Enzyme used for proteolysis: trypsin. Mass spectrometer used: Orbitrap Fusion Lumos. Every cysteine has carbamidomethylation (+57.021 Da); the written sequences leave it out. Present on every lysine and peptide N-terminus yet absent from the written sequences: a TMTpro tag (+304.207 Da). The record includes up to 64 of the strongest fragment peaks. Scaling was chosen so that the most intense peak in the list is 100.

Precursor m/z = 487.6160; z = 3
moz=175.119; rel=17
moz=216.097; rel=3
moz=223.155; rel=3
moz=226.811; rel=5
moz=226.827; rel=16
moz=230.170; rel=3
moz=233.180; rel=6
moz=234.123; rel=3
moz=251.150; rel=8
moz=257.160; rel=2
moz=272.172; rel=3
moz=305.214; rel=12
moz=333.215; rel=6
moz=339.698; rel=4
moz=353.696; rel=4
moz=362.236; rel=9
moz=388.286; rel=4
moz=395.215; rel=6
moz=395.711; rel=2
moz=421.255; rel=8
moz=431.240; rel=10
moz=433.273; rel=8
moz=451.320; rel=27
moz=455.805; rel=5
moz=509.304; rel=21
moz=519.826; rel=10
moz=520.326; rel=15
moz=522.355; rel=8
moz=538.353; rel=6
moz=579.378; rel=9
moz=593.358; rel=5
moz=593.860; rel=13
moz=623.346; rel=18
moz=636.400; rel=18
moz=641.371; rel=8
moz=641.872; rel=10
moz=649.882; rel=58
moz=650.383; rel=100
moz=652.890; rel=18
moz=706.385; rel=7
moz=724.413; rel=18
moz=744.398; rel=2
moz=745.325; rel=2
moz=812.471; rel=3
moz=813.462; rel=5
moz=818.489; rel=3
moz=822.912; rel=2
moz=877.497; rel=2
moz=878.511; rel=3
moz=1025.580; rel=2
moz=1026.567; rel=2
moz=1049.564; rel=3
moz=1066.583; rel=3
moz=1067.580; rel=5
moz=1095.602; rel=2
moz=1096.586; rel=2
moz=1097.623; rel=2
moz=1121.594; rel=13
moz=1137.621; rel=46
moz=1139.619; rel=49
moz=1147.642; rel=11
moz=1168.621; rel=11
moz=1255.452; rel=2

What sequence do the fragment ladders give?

The uncharged mass of the precursor at m/z 487.6160 (3+) is 1459.826 Da.

Take water plus a proton (19.018) as the start and read the y series from the C-terminus:
y1 451.320: +432.302 = K(+304.21)
y2 522.355: +71.035 = A
y3 579.378: +57.023 = G
y4 636.400: +57.022 = G
Mass difference, last y ion to MH+: 824.43 = residues left unassigned

b ladder, starting at 1.007 for a proton, read from the N-terminus:
b1 362.236: +361.229 = G with the terminal +304.21
b2 509.304: +147.068 = F
b3 623.346: +114.042 = N

The complement of y 636.400 lies 202.09 from b 623.346: maybe A + M, or T + T; order not shown

Combined: GFN<202.09>GGAK. These steps give only the mass of each gap.

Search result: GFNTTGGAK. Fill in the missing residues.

202.09 = TT (calculated 202.095)
The whole peptide comes to 1459.828 Da, against 1459.826 measured.

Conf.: 99%
Ion assignments: {"451.32": "y(1)", "509.30": "b(2)", "636.40": "y(4)", "623.35": "b(3)", "305.21": "cleaved tag", "362.24": "b(1)", "579.38": "y(3)", "522.36": "y(2)", "706.39": "b(4)-H2O"}